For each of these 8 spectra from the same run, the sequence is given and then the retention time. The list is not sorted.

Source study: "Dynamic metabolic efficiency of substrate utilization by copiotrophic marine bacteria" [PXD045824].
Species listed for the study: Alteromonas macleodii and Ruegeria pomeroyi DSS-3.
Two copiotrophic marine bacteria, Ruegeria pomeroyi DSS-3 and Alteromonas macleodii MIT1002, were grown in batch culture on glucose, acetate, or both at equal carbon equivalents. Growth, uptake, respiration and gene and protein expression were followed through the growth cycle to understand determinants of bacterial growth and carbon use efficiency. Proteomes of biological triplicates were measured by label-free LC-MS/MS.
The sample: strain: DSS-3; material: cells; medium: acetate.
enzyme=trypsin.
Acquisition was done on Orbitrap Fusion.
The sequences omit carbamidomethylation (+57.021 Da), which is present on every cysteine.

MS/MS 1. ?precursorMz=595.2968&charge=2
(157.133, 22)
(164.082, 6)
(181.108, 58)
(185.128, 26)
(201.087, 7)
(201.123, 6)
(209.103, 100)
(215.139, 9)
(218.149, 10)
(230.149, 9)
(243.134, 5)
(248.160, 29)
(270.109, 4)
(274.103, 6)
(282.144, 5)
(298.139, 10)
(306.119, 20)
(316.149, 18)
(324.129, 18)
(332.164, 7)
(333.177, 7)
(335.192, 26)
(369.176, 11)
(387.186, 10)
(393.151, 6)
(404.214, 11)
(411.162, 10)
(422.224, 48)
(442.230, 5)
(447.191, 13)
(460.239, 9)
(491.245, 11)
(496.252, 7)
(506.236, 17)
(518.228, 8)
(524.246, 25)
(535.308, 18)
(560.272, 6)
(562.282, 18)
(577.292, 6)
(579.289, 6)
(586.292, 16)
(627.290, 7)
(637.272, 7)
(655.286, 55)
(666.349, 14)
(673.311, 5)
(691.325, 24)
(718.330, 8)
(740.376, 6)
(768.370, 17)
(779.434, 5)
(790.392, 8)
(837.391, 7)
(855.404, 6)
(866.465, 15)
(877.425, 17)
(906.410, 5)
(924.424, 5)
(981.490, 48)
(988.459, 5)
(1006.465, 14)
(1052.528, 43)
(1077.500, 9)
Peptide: HADSLMISSTK
How sure: confident, 99%
Labelled peaks:
181.108  a2
201.123  internal SL
209.103  b2
230.149  y2-H2O
248.160  y2
274.103  internal ADS
298.139  internal DSL-H2O
306.119  b3-H2O
316.149  internal DSL
324.129  b3
332.164  internal SLM
335.192  y3
387.186  internal ADSL
393.151  b4-H2O
404.214  y4-H2O
411.162  b4
422.224  y4
447.191  internal DSLM
491.245  y9 2+
496.252  a5
506.236  b5-H2O
524.246  b5
535.308  y5
586.292  prec-H2O 2+
627.290  a6
637.272  b6-H2O
655.286  b6
666.349  y6
740.376  a7
768.370  b7
779.434  y7
837.391  b8-H2O
855.404  b8
866.465  y8
924.424  b9-H2O
981.490  y9
1052.528  y10
Retention time: 47.6 min

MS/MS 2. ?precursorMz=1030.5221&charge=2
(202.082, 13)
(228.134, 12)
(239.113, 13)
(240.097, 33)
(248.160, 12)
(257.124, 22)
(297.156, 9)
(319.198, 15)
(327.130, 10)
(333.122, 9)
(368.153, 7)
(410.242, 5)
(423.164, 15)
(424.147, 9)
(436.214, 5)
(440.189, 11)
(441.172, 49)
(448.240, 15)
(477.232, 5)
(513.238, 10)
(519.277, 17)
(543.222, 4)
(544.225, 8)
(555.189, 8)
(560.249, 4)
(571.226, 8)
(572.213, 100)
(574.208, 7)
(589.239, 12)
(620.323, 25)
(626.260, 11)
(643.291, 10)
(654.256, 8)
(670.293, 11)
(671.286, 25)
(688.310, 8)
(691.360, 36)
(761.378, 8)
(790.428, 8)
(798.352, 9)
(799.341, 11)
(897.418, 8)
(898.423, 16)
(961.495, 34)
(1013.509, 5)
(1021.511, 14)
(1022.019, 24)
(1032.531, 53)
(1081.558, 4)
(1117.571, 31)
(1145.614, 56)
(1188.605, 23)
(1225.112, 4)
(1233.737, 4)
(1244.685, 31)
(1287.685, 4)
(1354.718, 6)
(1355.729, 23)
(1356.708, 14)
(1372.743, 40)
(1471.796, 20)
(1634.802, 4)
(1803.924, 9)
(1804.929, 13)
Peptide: QQSNMVQVIAGNVATAEATK
How sure: confident, 99%
Labelled peaks:
202.082  internal SN
228.134  internal VQ
239.113  b2-H2O
240.097  b2-NH3
248.160  y2
257.124  b2
319.198  y3
327.130  b3-NH3
333.122  internal SNM
440.189  b4-H2O
441.172  b4-NH3
448.240  y4
519.277  y5
571.226  b5-H2O
572.213  b5-NH3
589.239  b5
620.323  y6
670.293  b6-H2O
671.286  b6-NH3
688.310  b6
691.360  y7
790.428  y8
798.352  b7-H2O
799.341  b7-NH3
897.418  b8-H2O
961.495  y10
1021.511  prec-H2O 2+
1022.019  prec-NH3 2+
1032.531  y11
1145.614  y12
1244.685  y13
1372.743  y14
1803.924  y18
1804.929  y18 iso1
Likely co-fragmented peptide: GGVTLSEMVAPESLTLSGEGK, 2+, precursor 1031.52. Ions: y5 477.232, y11 1117.571, y12 1188.605, y13 1287.685, y16 1634.802
Retention time: 109.6 min

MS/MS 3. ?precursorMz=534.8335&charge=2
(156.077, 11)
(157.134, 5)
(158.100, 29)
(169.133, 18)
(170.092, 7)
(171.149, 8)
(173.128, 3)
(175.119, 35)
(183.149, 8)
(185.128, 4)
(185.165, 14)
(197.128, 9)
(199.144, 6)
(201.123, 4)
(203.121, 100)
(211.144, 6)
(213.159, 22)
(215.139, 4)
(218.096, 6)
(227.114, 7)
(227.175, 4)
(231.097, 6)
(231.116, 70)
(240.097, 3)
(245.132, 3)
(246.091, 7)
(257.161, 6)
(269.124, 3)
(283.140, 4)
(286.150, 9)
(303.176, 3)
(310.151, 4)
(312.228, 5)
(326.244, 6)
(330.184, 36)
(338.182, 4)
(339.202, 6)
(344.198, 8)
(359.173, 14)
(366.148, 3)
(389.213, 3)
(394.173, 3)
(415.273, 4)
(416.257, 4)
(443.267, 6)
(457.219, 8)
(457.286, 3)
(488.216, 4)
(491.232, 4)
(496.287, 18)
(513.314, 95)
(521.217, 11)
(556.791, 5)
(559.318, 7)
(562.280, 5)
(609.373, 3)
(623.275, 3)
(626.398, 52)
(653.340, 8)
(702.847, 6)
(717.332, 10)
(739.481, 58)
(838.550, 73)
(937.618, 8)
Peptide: MVVLLPIQR
How sure: confident, 99%
Labelled peaks:
171.149  internal VV-CO
175.119  y1
183.149  internal LP-CO
185.165  internal VL-CO
199.144  internal VV
203.121  a2
211.144  internal LP
213.159  internal VL
227.175  internal LL
231.116  b2
257.161  y4 2+
286.150  y2-NH3
303.176  y2
312.228  internal VVL
326.244  internal VLL
330.184  b3
339.202  internal PIQ
415.273  a4
416.257  y3
443.267  b4
496.287  y4-NH3
513.314  y4
609.373  y5-NH3
626.398  y5
739.481  y6
838.550  y7
937.618  y8
Retention time: 99.4 min

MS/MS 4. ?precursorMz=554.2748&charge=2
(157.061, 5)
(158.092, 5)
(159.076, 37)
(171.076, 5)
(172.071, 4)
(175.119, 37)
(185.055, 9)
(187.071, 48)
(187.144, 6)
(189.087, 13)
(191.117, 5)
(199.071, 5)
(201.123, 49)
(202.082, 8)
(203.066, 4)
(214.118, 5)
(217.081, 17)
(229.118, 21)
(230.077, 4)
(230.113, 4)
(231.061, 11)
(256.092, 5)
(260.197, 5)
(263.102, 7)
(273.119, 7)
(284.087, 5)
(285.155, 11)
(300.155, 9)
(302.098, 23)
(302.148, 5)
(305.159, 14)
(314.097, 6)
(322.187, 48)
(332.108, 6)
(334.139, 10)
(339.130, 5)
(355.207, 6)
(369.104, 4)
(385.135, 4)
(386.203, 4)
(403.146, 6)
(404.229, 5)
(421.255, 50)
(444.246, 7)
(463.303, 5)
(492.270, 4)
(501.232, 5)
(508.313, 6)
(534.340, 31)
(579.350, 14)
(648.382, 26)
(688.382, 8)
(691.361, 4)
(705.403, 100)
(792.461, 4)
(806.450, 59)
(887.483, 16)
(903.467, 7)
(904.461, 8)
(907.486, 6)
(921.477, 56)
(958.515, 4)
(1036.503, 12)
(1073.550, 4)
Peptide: ADDTGNLVFR
How sure: confident, 99%
Labelled peaks:
158.092  y1-NH3
159.076  a2
172.071  internal GN
175.119  y1
187.071  b2
189.087  internal DT-CO
199.071  internal DT-H2O
203.066  internal DD-CO
217.081  internal DT
231.061  internal DD
273.119  internal TGN
284.087  b3-H2O
285.155  internal GNL
302.098  b3
305.159  y2-NH3
314.097  internal DDT-H2O
322.187  y2
332.108  internal DDT
385.135  b4-H2O
386.203  internal TGNL
403.146  b4
404.229  y3-NH3
421.255  y3
534.340  y4
648.382  y5
688.382  y6-NH3
705.403  y6
806.450  y7
903.467  y8-H2O
921.477  y8
1036.503  y9
Retention time: 70.3 min

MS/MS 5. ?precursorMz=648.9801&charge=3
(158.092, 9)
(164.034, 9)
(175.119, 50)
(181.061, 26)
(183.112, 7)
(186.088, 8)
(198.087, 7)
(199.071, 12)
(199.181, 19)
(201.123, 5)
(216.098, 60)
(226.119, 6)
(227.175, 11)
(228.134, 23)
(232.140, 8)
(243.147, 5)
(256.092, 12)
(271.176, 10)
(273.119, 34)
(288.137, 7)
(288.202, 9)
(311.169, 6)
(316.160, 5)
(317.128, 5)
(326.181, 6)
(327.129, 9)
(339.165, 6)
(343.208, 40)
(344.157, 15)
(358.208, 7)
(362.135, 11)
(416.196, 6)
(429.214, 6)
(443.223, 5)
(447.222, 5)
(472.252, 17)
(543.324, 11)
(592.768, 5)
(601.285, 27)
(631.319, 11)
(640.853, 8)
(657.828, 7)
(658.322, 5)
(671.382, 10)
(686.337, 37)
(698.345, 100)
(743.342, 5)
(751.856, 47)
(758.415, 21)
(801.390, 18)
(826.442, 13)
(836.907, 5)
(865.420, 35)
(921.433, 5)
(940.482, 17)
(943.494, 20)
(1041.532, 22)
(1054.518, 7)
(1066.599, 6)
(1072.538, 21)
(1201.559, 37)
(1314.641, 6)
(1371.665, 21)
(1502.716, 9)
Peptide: SQGAVMGICTNKPEEPAR
How sure: confident, 99%
Labelled peaks:
158.092  y1-NH3
175.119  y1
186.088  internal QG
198.087  b2-H2O
199.071  b2-NH3
216.098  b2
228.134  internal GAV
256.092  b3-NH3
273.119  b3
288.137  internal VMG
316.160  a4
326.181  y3-NH3
327.129  b4-NH3
343.208  y3
344.157  b4
443.223  b5
472.252  y4
592.768  y10-NH3 2+
657.828  y11 2+
686.337  y12 2+
698.345  y6
743.342  y13-NH3 2+
751.856  y13 2+
801.390  y14 2+
826.442  y7
836.907  y15 2+
865.420  y16 2+
940.482  y8
1041.532  y9
1201.559  y10
1314.641  y11
1371.665  y12
1502.716  y13
Likely co-fragmented peptide: LLEGQSGAGPITR, 2+, precursor 649.86. Ions: b2 227.175, y5 543.324, y7 671.382, y8 758.415, y10 943.494, y11 1072.538
Retention time: 58.3 min

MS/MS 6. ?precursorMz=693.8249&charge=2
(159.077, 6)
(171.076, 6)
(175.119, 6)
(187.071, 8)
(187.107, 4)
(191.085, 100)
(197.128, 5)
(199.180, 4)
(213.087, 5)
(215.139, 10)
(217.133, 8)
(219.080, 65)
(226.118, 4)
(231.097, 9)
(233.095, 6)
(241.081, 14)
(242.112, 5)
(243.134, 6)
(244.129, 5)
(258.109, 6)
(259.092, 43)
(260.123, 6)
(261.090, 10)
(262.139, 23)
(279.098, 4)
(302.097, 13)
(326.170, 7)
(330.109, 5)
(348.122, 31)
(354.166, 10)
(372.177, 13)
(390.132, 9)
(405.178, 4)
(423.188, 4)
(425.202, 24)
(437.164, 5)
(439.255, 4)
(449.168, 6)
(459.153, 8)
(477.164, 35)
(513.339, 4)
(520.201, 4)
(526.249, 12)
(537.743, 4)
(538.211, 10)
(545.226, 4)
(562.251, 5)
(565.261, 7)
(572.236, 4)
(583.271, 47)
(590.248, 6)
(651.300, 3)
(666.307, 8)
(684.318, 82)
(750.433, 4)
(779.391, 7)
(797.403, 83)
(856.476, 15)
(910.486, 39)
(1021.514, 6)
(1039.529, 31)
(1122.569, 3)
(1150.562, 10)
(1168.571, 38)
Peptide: SMEEIITGTYDK
How sure: confident, 99%
Labelled peaks:
159.077  internal TG
191.085  a2
197.128  internal IT-H2O
215.139  internal IT
219.080  b2
231.097  internal EE-CO
233.095  internal ME-CO
241.081  internal EE-H2O
242.112  internal TGT-H2O
243.134  internal EI
244.129  y2-H2O
259.092  internal EE
260.123  internal TGT
261.090  internal ME
262.139  y2
279.098  internal YD
330.109  b3-H2O
348.122  b3
354.166  internal EEI-H2O
372.177  internal EEI
390.132  internal MEE
423.188  internal TGTY
425.202  y3
437.164  internal GTYD
449.168  a4
459.153  b4-H2O
477.164  b4
526.249  y4
562.251  a5
565.261  y5-H2O
572.236  b5-H2O
583.271  y5
590.248  b5
666.307  y6-H2O
684.318  y6
779.391  y7-H2O
797.403  y7
910.486  y8
1021.514  y9-H2O
1039.529  y9
1150.562  y10-H2O
1168.571  y10
Retention time: 87.9 min

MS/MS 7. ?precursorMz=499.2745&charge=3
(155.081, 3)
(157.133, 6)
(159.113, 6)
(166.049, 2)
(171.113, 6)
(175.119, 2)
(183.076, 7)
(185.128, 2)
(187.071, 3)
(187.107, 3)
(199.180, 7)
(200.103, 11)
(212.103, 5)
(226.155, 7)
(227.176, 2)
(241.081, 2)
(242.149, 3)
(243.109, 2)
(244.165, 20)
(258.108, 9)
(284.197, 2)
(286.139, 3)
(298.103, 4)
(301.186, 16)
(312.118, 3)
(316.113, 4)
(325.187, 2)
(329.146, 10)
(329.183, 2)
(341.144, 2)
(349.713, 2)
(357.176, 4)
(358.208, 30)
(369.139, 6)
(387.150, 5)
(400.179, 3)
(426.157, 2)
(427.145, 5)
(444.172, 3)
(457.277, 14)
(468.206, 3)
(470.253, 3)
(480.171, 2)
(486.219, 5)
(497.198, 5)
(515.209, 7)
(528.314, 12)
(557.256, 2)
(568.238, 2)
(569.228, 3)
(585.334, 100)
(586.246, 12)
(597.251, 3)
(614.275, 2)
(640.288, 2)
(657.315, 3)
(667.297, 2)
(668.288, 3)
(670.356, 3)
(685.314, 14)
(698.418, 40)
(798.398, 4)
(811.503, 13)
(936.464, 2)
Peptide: AQEADAVLLGAVGGPK
How sure: confident, 99%
Labelled peaks:
155.081  internal GP
171.113  internal AV
183.076  b2-NH3
187.071  internal AD
199.180  internal LL-CO
200.103  b2
212.103  internal GGP
226.155  y2-H2O
227.176  internal LL
242.149  internal LGA
244.165  y2
258.108  internal QE
284.197  internal AVL
286.139  internal DAV
298.103  internal EAD-H2O
301.186  y3
312.118  b3-NH3
316.113  internal EAD
329.146  b3
349.713  y8 2+
357.176  internal ADAV
358.208  y4
387.150  internal EADA
400.179  b4
444.172  internal QEAD
457.277  y5
497.198  b5-H2O
515.209  b5
528.314  y6
568.238  b6-H2O
585.334  y7
586.246  b6
657.315  a7
667.297  b7-H2O
668.288  b7-NH3
685.314  b7
698.418  y8
798.398  b8
811.503  y9
Retention time: 91.8 min

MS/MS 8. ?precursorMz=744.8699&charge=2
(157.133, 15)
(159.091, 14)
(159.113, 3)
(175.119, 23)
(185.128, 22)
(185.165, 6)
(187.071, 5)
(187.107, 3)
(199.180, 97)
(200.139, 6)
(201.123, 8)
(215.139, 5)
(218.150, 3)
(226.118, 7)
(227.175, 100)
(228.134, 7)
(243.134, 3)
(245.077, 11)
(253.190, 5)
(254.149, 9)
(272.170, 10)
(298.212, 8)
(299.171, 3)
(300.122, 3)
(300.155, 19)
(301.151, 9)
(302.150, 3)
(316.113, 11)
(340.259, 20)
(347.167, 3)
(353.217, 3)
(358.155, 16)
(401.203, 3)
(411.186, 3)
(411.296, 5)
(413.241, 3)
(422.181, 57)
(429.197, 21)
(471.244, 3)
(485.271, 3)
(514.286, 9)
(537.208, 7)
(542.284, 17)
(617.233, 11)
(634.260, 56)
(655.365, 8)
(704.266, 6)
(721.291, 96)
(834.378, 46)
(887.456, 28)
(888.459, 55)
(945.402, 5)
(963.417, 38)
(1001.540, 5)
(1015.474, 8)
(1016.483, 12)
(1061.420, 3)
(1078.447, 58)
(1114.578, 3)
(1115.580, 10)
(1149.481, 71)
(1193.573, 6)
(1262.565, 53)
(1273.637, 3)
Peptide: LIIADEISPDSCR
How sure: confident, 99%
Labelled peaks:
157.133  internal IA-CO
175.119  y1
185.128  internal IA
187.071  internal AD
199.180  a2
201.123  internal IS
215.139  internal EI-CO
227.175  b2
243.134  internal EI
245.077  internal DE
298.212  internal IIA
300.155  internal IAD
316.113  internal ADE
340.259  b3
411.296  b4
413.241  internal IIAD
422.181  y3
429.197  internal IADE
537.208  y4
617.233  y5-NH3
634.260  y5
655.365  b6
704.266  y6-NH3
721.291  y6
834.378  y7
945.402  y8-H2O
963.417  y8
1061.420  y9-NH3
1078.447  y9
1149.481  y10
1262.565  y11
Retention time: 83.4 min